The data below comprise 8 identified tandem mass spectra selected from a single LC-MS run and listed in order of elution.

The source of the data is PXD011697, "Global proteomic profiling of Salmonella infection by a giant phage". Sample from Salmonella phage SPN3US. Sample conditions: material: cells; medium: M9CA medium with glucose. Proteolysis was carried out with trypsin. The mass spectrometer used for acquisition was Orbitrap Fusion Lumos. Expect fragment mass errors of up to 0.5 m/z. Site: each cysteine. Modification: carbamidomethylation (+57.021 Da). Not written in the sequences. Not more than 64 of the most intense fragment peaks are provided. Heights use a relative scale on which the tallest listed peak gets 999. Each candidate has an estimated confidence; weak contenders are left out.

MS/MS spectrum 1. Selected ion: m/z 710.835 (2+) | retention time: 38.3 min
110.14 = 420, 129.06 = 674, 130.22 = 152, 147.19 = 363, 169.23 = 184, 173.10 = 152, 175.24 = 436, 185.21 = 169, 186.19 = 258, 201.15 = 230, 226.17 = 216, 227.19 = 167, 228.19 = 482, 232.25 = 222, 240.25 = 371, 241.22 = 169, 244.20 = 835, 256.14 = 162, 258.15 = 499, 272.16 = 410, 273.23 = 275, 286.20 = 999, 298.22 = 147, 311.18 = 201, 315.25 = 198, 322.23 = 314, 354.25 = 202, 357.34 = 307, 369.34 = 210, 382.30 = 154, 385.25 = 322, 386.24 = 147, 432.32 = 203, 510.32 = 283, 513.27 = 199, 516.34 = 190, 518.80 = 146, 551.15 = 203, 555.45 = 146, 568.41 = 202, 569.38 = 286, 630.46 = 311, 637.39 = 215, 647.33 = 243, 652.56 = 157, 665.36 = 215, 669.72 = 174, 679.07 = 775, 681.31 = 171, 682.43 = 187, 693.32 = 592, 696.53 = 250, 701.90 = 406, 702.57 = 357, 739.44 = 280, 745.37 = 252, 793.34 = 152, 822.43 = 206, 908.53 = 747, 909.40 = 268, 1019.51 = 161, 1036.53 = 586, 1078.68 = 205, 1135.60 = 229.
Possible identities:
1) EQNYM[Oxidation]GLHTVGR (confidence 99%)
PTMs: oxidation on M5
Theoretical neutral mass: 1419.6565 Da
Share of listed intensity explained: 20%
Cleavages seen: 7 of 11
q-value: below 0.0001
Explained peaks: 110.14 [imm. H]; 175.24 [y_1+]; 232.25 [y_2+]; 240.25 [b_2-H2O+]; 258.15 [b_2+]; 354.25 [b_3-H2O+]; 432.32 [y_4+]; 569.38 [y_5+]; 665.36 [b_5-NH3+ or y_6-NH3+]; 682.43 [y_6+]; 701.90 [parent-H2O++]; 739.44 [y_7+]

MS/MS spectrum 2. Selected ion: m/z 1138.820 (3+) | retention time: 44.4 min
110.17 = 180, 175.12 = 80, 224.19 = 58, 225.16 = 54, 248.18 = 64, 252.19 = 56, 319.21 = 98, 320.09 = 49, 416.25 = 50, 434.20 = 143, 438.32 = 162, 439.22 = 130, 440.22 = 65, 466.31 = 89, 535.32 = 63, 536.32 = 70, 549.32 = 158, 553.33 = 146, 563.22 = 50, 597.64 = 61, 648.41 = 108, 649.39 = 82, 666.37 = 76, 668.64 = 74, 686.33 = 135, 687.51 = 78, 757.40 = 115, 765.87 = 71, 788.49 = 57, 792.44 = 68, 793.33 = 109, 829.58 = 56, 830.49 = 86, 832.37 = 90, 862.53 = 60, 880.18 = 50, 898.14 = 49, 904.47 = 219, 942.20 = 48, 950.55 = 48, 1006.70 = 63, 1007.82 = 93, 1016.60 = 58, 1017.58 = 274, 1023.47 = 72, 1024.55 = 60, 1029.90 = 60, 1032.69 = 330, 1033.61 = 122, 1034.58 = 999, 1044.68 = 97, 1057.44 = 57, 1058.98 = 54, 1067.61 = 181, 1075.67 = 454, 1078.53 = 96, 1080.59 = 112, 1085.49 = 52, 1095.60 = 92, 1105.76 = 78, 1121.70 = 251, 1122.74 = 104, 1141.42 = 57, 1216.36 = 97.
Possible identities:
1) LTNHSLYLYGHCAEGDCREDEHAHDDATK (confidence 99%)
PTMs: only the fixed ones
Theoretical neutral mass: 3413.4426 Da
Share of listed intensity explained: 34%
Cleavages seen: 14 of 28
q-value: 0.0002
Explained peaks: 110.17 [imm. H]; 248.18 [y_2+]; 319.21 [y_3+]; 416.25 [y_4-H2O+]; 434.20 [y_4+]; 438.32 [a_4+]; 466.31 [b_4+]; 535.32 [b_5-H2O+]; 536.32 [b_5-NH3+]; 549.32 [y_5+]; 553.33 [b_5+]; 648.41 [b_6-H2O+]; 666.37 [b_6+]; 686.33 [y_6+]; 687.51 [y_6+ isotope]; 757.40 [y_7+]; 765.87 [b_13++]; 829.58 [b_7+]; 830.49 [b_14++]; 1023.47 [y_9+]; 1032.69 [b_26+++]; 1067.61 [y_27+++]

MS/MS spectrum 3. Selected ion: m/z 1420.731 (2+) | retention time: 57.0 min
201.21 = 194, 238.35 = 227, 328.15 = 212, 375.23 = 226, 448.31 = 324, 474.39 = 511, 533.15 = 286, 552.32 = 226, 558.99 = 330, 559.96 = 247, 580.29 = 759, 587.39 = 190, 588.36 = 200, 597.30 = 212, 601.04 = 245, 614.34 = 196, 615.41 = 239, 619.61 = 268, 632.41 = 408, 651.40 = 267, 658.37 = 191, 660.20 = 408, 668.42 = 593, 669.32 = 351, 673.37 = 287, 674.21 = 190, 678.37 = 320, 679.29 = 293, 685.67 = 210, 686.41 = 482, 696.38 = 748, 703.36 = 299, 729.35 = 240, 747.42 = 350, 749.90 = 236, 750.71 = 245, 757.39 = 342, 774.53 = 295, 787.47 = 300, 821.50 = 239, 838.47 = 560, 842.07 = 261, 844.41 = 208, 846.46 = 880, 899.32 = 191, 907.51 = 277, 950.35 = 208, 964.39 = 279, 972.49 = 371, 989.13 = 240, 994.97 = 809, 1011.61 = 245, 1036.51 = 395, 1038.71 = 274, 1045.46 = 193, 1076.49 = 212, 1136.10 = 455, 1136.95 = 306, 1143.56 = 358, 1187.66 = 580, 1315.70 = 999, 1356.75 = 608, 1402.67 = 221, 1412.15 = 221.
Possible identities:
1) QLAM[Oxidation]HVAASKPEFVKPEDVSADVVEK (confidence 90%)
PTMs: oxidation on M4
Theoretical neutral mass: 2839.4426 Da
Share of listed intensity explained: 41%
Cleavages seen: 11 of 25
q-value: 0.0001
Explained peaks: 375.23 [y_3+]; 474.39 [y_4+]; 580.29 [b_5-NH3+]; 597.30 [b_5+]; 660.20 [y_6+]; 668.42 [a_6+]; 678.37 [b_6-H2O+]; 696.38 [b_6+]; 729.35 [y_7-H2O+]; 747.42 [y_7+]; 821.50 [b_8-NH3+]; 838.47 [b_8+]; 846.46 [y_8+]; 907.51 [b_9-H2O+]; 1036.51 [b_10-NH3+]; 1187.66 [y_11+]; 1315.70 [y_12+]; 1356.75 [y_25++]

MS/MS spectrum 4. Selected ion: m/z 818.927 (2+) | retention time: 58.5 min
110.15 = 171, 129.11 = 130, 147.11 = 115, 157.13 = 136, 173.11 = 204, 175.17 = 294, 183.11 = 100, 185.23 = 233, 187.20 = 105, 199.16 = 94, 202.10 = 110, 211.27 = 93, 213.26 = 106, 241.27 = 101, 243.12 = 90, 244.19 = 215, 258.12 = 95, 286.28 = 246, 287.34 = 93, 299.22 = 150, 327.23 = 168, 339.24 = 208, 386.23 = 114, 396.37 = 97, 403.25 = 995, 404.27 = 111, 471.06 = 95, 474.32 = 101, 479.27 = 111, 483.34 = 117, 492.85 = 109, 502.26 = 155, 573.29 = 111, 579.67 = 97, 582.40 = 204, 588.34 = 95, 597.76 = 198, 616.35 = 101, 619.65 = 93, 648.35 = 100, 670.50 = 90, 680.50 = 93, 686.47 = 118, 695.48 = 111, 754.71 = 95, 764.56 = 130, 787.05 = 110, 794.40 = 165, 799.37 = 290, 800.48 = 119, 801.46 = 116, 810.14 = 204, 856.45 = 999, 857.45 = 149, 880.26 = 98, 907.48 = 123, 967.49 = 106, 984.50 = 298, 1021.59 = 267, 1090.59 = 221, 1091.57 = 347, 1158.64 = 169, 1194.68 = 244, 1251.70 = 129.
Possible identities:
1) LANSGPLQGPEAVPMR (confidence 99%)
PTMs: none
Theoretical neutral mass: 1635.8403 Da
Share of listed intensity explained: 45%
Cleavages seen: 11 of 15
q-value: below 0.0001
Explained peaks: 157.13 [a_2+ or y_1-H2O+]; 175.17 [y_1+]; 185.23 [b_2+]; 299.22 [b_3+]; 386.23 [b_4+]; 403.25 [y_3+]; 404.27 [y_3+ isotope]; 492.85 [y_9++]; 502.26 [y_4+]; 573.29 [y_5+]; 799.37 [y_7+]; 800.48 [y_7+ isotope]; 810.14 [parent-H2O++]; 856.45 [y_8+]; 857.45 [y_8+ isotope]; 967.49 [y_9-NH3+]; 984.50 [y_9+]; 1194.68 [y_11+]; 1251.70 [y_12+]

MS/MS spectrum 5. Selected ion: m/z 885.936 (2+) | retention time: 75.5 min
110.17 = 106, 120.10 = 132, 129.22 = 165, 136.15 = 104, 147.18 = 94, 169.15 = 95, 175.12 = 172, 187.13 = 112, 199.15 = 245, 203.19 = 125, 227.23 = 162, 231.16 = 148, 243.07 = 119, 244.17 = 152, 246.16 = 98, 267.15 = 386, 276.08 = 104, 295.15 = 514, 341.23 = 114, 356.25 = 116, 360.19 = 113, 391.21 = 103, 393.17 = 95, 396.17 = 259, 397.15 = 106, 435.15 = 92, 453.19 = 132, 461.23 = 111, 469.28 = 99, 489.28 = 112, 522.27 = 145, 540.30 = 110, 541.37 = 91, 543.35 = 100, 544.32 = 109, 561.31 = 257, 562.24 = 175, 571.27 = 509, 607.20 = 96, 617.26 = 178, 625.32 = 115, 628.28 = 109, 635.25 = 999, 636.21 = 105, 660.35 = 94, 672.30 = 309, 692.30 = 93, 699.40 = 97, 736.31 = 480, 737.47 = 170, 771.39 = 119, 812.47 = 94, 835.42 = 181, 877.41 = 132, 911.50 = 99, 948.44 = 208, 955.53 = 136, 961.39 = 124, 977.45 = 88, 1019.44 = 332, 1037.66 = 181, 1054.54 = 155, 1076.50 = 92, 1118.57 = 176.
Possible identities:
1) M[Oxidation]FTGSIVALVTPM[Oxidation]DEK (confidence 99%)
PTMs: oxidation on M1 and oxidation on M13
Theoretical neutral mass: 1769.8580 Da
Share of listed intensity explained: 47%
Cleavages seen: 14 of 15
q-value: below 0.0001
Explained peaks: 120.10 [imm. F]; 147.18 [y_1+]; 267.15 [a_2+]; 276.08 [y_2+]; 295.15 [b_2+]; 391.21 [y_3+]; 396.17 [b_3+]; 435.15 [b_4-H2O+]; 453.19 [b_4+]; 522.27 [b_5-H2O+]; 540.30 [b_5+]; 617.26 [y_5-H2O+]; 625.32 [a_6+]; 635.25 [y_5+]; 636.21 [y_5+ isotope]; 736.31 [y_6+]; 737.47 [y_6+ isotope]; 812.47 [y_15++]; 835.42 [y_7+]; 948.44 [y_8+]; 1019.44 [y_9+]; 1118.57 [y_10+]

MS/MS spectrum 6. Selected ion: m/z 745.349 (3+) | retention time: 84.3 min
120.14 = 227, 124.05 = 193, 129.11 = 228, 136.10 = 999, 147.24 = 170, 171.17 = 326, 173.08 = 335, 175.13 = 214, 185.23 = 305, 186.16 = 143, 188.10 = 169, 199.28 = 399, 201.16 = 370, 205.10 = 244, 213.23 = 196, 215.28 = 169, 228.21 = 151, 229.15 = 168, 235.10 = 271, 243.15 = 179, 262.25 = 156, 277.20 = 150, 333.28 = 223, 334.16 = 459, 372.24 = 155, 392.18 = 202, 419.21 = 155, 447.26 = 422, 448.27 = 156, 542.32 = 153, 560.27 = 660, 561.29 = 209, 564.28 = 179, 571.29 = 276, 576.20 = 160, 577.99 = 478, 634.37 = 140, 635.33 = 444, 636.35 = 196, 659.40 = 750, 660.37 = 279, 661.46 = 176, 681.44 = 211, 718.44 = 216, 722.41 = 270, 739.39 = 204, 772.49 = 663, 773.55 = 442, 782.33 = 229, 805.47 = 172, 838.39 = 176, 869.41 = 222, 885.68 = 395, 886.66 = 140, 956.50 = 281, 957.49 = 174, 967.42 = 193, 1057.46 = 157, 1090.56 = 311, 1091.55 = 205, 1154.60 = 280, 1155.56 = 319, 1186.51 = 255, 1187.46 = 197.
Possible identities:
1) GM[Oxidation]EIEYVELPTSSFAEM[Oxidation]IR (confidence 99%)
PTMs: oxidation on M2 and oxidation on M17
Theoretical neutral mass: 2233.0283 Da
Share of listed intensity explained: 36%
Cleavages seen: 14 of 18
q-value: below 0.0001
Explained peaks: 120.14 [imm. F]; 136.10 [imm. Y]; 175.13 [y_1+]; 205.10 [b_2+]; 334.16 [b_3+]; 419.21 [a_4+]; 447.26 [b_4+]; 448.27 [b_4+ isotope]; 564.28 [y_4+]; 576.20 [b_5+]; 577.99 [y_10++]; 634.37 [y_11++]; 635.33 [y_5+]; 636.35 [y_5+ isotope]; 782.33 [y_6+]; 838.39 [b_7+]; 869.41 [y_7+]; 956.50 [y_8+]; 957.49 [y_8+ isotope]; 967.42 [b_8+]; 1057.46 [y_9+]; 1154.60 [y_10+]

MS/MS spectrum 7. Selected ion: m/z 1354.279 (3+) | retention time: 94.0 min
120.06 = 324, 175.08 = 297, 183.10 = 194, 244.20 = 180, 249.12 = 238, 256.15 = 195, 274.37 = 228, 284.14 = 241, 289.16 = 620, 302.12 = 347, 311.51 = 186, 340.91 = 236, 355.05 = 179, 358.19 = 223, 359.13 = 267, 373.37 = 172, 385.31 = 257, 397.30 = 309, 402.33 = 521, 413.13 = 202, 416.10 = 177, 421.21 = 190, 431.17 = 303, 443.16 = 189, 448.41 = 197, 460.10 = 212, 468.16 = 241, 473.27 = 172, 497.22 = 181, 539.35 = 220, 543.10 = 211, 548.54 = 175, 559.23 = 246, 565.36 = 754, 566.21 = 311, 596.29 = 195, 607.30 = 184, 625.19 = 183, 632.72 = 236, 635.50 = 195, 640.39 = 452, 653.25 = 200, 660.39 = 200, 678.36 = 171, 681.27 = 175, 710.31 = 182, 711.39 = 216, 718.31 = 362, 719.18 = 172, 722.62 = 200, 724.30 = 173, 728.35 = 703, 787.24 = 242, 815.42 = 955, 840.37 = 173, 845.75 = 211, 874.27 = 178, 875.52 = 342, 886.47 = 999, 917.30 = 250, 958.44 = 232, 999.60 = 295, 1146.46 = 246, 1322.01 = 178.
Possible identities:
1) EATFQTTEPTRDEFPLGEAGDVM[Oxidation]FNDM[Oxidation]IASYYINR (confidence 90%)
PTMs: oxidation on M23 and oxidation on M27
Theoretical neutral mass: 4059.8143 Da
Share of listed intensity explained: 47%
Cleavages seen: 11 of 34
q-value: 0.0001
Explained peaks: 120.06 [imm. F]; 175.08 [y_1+]; 183.10 [b_2-H2O+]; 284.14 [b_3-H2O+]; 289.16 [y_2+]; 302.12 [b_3+]; 402.33 [y_3+]; 421.21 [a_4+]; 431.17 [b_4-H2O+]; 559.23 [b_5-H2O+]; 565.36 [y_4+]; 566.21 [y_4+ isotope]; 660.39 [b_6-H2O+]; 678.36 [b_6+]; 710.31 [y_5-H2O+]; 711.39 [y_5-NH3+]; 728.35 [y_5+]; 815.42 [y_6+]; 886.47 [y_7+]; 999.60 [y_8+]; 1146.46 [y_9+]

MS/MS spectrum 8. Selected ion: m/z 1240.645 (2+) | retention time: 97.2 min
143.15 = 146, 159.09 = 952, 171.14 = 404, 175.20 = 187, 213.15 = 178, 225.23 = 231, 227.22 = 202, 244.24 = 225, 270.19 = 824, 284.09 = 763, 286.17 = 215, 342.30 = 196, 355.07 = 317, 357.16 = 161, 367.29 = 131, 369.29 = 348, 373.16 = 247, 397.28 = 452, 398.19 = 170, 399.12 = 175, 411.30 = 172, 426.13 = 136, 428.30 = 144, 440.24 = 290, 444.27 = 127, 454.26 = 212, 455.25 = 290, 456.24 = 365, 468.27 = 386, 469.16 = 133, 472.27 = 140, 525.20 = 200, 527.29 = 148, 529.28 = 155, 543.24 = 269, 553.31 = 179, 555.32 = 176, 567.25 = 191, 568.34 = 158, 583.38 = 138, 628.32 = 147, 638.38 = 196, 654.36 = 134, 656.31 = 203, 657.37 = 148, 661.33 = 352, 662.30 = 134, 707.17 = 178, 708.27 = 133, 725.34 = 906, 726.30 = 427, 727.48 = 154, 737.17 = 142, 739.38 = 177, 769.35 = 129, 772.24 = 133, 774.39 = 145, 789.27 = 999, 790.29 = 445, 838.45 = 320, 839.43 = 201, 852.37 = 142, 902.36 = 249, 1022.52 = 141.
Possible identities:
1) GIVWPDAIAPFQVAILPM[Oxidation]NM[Oxidation]HK (confidence 90%)
PTMs: oxidation on M18 and oxidation on M20
Theoretical neutral mass: 2479.2756 Da
Share of listed intensity explained: 37%
Cleavages seen: 9 of 21
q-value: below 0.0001
Explained peaks: 143.15 [a_2+]; 159.09 [imm. W]; 171.14 [b_2+]; 270.19 [b_3+]; 284.09 [y_2+]; 428.30 [a_4+]; 456.24 [b_4+]; 525.20 [a_5+]; 527.29 [y_4-H2O+]; 553.31 [b_5+]; 739.38 [b_7+]; 772.24 [y_6-NH3+]; 789.27 [y_6+]; 790.29 [y_6+ isotope]; 852.37 [b_8+]; 902.36 [y_7+]